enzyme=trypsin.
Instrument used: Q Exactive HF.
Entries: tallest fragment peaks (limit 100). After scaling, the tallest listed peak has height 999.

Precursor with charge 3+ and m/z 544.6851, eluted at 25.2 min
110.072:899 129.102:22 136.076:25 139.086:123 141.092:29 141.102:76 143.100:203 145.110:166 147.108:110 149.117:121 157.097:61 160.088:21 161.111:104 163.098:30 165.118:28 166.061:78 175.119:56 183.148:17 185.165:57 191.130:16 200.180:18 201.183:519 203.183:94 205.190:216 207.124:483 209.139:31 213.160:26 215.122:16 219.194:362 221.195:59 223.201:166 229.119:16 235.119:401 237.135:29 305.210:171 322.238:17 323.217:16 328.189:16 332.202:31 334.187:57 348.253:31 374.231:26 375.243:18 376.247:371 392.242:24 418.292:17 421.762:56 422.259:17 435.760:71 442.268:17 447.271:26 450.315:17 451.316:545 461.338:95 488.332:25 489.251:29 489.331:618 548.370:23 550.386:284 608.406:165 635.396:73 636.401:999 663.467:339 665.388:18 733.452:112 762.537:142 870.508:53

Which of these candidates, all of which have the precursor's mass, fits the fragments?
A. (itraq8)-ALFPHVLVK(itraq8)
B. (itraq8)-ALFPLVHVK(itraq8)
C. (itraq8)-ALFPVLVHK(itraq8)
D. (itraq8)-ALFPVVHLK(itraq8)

Candidate A. The b and y ions that match come to 10 for A, 6 for B, 5 for C and 5 for D.

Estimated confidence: firm, 99%
Peak annotations: 451.316 -> y1, 550.386 -> y2, 663.467 -> y3, 762.537 -> y4, 376.247 -> b1, 489.331 -> b2, 636.401 -> b3, 733.452 -> b4, 870.508 -> b5, 435.760 -> b5²⁺, 348.253 -> a1, 461.338 -> a2, 608.406 -> a3, 185.165 -> internal-VL-CO, 207.124 -> internal-PH-CO, 209.139 -> internal-HV-CO, 213.160 -> internal-VL, 235.119 -> internal-PH, 237.135 -> internal-HV, 334.187 -> internal-PHV, 447.271 -> internal-PHVL, 110.072 -> imm. H, 305.210 -> whole tag